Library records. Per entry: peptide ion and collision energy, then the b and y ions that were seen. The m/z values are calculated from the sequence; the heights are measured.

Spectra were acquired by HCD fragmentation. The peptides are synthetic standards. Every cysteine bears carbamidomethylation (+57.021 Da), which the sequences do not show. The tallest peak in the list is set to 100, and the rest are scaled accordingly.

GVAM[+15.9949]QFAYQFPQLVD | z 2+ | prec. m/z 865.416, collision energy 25
[
157.097=4 <b2>
228.134=6 <b3>
233.113=18 <y2>
346.197=9 <y3>
375.170=10 <b4>
503.228=13 <b5>
571.309=100 <y5>
650.297=27 <b6>
718.377=43 <y6>
721.334=35 <b7>
846.436=14 <y7>
884.397=26 <b8>
1009.499=9 <y8>
1012.456=37 <b9>
1159.524=79 <b10>
1384.635=17 <b12>
1497.719=11 <b13>
]

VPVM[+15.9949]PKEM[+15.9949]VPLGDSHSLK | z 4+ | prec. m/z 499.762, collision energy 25
[
147.113=6 <y1>
197.128=14 <b2>
242.648=4 <y4²⁺>
286.164=44 <y5²⁺>
343.677=4 <y6²⁺>
347.229=6 <y3>
372.188=4 <y7²⁺>
443.232=4 <b4>
472.733=22 <b8²⁺>
477.256=46 <y9²⁺>
518.605=10 <y14³⁺>
522.267=26 <b9²⁺>
526.790=2 <y10²⁺>
550.606=2 <b15³⁺>
567.616=10 <y15³⁺>
570.793=4 <b10²⁺>
571.320=6 <y5>
579.616=2 <b16³⁺>
600.639=22 <y16³⁺>
632.990=100 <y17³⁺>
664.829=4 <y12²⁺>
686.347=4 <y6>
713.359=16 <b13²⁺>
743.368=30 <y7>
777.403=14 <y14²⁺>
850.921=6 <y15²⁺>
856.452=8 <y8>
944.458=6 <b8>
953.505=18 <y9>
1043.526=2 <b9>
]

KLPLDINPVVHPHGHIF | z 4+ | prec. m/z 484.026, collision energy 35
[
166.086=18 <y1>
242.186=16 <b2>
279.170=17 <y2>
284.179=3 <b5²⁺>
305.658=1 <y5²⁺>
339.239=8 <b3>
354.185=18 <y6²⁺>
380.542=29 <y10³⁺>
416.229=7 <y3>
422.714=11 <y7²⁺>
452.323=11 <b4>
472.248=16 <y8²⁺>
473.251=15 <y4>
521.783=12 <y9²⁺>
567.350=100 <b5>
570.309=93 <y10²⁺>
610.310=14 <y5>
627.331=12 <y11²⁺>
680.434=21 <b6>
707.362=44 <y6>
794.477=4 <b7>
844.421=8 <y7>
943.490=11 <y8>
1042.558=3 <y9>
]

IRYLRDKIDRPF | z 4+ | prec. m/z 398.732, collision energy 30
[
166.086=3 <y1>
263.139=16 <y2>
270.192=5 <b2>
315.859=2 <b7³⁺>
324.179=3 <y5²⁺>
351.724=6 <b5²⁺>
353.554=7 <b8³⁺>
388.227=4 <y6²⁺>
391.896=7 <b9³⁺>
409.238=45 <b6²⁺>
419.240=26 <y3>
433.256=6 <b3>
441.579=1 <y10³⁺>
443.930=14 <b10³⁺>
473.285=100 <b7²⁺>
476.281=5 <b11³⁺>
493.612=6 <y11³⁺>
523.791=2 <y8²⁺>
529.827=3 <b8²⁺>
534.267=84 <y4>
546.340=1 <b4>
580.333=2 <y9²⁺>
587.341=5 <b9²⁺>
647.351=7 <y5>
661.864=2 <y10²⁺>
]

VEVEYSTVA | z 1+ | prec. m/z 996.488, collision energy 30
[
189.123=4 <y2>
229.118=100 <b2>
290.171=2 <y3>
328.187=41 <b3>
377.203=2 <y4>
457.229=48 <b4>
540.266=4 <y5>
620.293=27 <b5>
707.325=3 <b6>
808.372=2 <b7>
]

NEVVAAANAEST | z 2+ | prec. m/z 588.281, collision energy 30
[
120.066=33 <y1>
207.098=55 <y2>
244.093=100 <b2>
336.140=5 <y3>
343.161=89 <b3>
442.230=24 <b4>
513.267=15 <b5>
521.220=3 <y5>
584.304=23 <b6>
655.341=14 <b7>
734.332=3 <y8>
769.384=11 <b8>
833.400=3 <y9>
840.421=15 <b9>
]

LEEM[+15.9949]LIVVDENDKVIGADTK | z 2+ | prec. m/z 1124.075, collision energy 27
[
243.134=6 <b2>
248.160=50 <y2>
363.187=16 <y3>
372.177=6 <b3>
434.225=7 <y4>
491.246=54 <y5>
519.212=32 <b4>
604.330=51 <y6>
632.296=65 <b5>
703.398=14 <y7>
745.380=56 <b6>
831.493=15 <y8>
844.448=38 <b7>
864.973=11 <y16²⁺>
938.490=9 <y17²⁺>
943.517=15 <b8>
946.520=4 <y9>
1000.498=4 <b18²⁺>
1003.012=28 <y18²⁺>
1051.022=5 <b19²⁺>
1058.544=9 <b9>
1060.563=21 <y10>
1189.606=26 <y11>
1304.633=67 <y12>
1403.701=83 <y13>
1502.770=100 <y14>
1615.854=26 <y15>
1643.820=11 <b14>
1728.938=8 <y16>
1756.904=11 <b15>
1884.962=5 <b17>
1999.989=11 <b18>
]

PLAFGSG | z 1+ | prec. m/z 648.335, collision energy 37
[
163.071=6 <y2>
211.144=69 <b2>
220.093=10 <y3>
282.181=100 <b3>
367.161=12 <y4>
429.250=15 <b4>
438.198=9 <y5>
486.271=5 <b5>
551.282=2 <y6>
573.303=5 <b6>
]

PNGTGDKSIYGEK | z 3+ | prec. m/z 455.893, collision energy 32
[
147.113=50 <y1>
212.103=29 <b2>
269.124=10 <b3>
276.155=9 <y2>
333.177=60 <y3>
370.172=15 <b4>
379.177=3 <b8²⁺>
412.729=8 <y7²⁺>
470.243=6 <y8²⁺>
496.240=100 <y4>
498.753=14 <y9²⁺>
542.221=17 <b6>
545.762=3 <b11²⁺>
549.277=24 <y10²⁺>
577.788=54 <y11²⁺>
609.324=36 <y5>
634.810=53 <y12²⁺>
670.315=21 <b7>
696.356=81 <y6>
757.348=5 <b8>
824.451=10 <y7>
870.432=4 <b9>
939.478=7 <y8>
996.500=23 <y9>
1097.547=5 <y10>
]

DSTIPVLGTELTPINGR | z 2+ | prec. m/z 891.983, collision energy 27
[
175.119=2 <y1>
304.114=24 <b3>
346.183=2 <y3>
417.198=9 <b4>
556.320=31 <y5>
613.319=3 <b6>
657.368=15 <y6>
683.888=49 <y13²⁺>
770.452=12 <y7>
899.495=8 <y8>
1000.542=10 <y9>
1057.564=47 <y10>
1170.648=23 <y11>
1269.716=2 <y12>
1366.769=100 <y13>
]

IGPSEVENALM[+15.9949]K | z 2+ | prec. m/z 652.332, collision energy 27
[
147.113=4 <y1>
171.113=3 <b2>
294.148=6 <y2>
407.232=4 <y3>
478.269=3 <y4>
484.240=3 <b5>
567.279=100 <y10²⁺>
583.309=2 <b6>
592.312=7 <y5>
595.790=37 <y11²⁺>
712.351=1 <b7>
721.355=16 <y6>
820.423=15 <y7>
897.431=2 <b9>
949.466=8 <y8>
1036.498=9 <y9>
1133.551=4 <y10>
1190.572=7 <y11>
]

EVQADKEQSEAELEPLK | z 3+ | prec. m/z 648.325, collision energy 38
[
147.113=29 <y1>
229.118=8 <b2>
260.197=17 <y2>
357.250=100 <y3>
486.292=12 <y4>
599.376=13 <y5>
700.867=2 <y12²⁺>
728.419=11 <y6>
758.380=2 <y13²⁺>
799.456=19 <y7>
928.499=5 <y8>
1015.531=11 <y9>
1143.589=4 <y10>
1272.632=4 <y11>
]